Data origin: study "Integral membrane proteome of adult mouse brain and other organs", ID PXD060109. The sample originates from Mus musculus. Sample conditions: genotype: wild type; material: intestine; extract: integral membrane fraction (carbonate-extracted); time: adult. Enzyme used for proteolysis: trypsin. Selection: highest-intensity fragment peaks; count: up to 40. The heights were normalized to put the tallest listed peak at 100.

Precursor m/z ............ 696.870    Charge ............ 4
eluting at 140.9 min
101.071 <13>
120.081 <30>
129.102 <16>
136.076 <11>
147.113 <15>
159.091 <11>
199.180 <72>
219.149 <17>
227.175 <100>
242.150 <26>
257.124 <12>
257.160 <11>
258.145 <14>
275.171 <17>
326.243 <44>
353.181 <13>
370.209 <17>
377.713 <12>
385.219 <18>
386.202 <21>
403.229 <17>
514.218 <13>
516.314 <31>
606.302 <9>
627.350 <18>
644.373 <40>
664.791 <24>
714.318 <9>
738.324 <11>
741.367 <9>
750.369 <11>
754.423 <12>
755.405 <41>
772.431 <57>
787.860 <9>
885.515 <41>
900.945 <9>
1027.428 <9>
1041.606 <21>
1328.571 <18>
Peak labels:
* 147.113 = y_1 +K
* 275.171 = y_2 +Q
* 403.229 = y_3 +Q
* 516.314 = y_4 +L
* 644.373 = y_5 +Q
* 772.431 = y_6 +Q
* 885.515 = y_7 +I
* 1041.606 = y_9 +GV
* 227.175 = b_2 +LL
* 326.243 = b_3 +V
* 750.369 = b_13++
* 900.945 = b_16++ +MLG
* 129.102 = y_1-H2O
* 257.160 = y_2-H2O
* 258.145 = y_2-NH3
* 385.219 = y_3-H2O
* 386.202 = y_3-NH3
* 627.350 = y_5-NH3
* 755.405 = y_6-NH3
* 741.367 = b_13-H2O++
* 199.180 = a_2
* 242.150 = int. IQ
* 257.124 = int. QQ
* 370.209 = int. IQQ
* 101.071 = imm(Q)
* 120.081 = imm(F)
* 159.091 = imm(W)
Suggested sequence: LLVFPM[Oxidation]DGSHWLSMLGVIQQLQQK 0.75; alternatively LLVFPMDGSHWLSM[Oxidation]LGVIQQLQQK 0.20
Too few site-determining ions to place the modification firmly.
Measured neutral mass: 2783.451 Da